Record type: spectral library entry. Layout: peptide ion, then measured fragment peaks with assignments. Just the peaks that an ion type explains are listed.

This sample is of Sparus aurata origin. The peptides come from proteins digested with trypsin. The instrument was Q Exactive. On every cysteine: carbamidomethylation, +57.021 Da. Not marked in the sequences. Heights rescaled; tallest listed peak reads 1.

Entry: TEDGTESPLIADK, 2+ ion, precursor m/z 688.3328
129.102 0.352 "y1-18"
147.113 0.275 "y1"
203.102 1.000 "a2"
231.097 0.359 "b2"
262.140 0.179 "y2"
298.176 0.263 "SPL internal"
333.177 0.310 "y3"
428.250 0.204 "y4-18"
656.397 0.349 "y6"
743.429 0.373 "y7"
1145.563 0.330 "y11"
Probability correct: 99%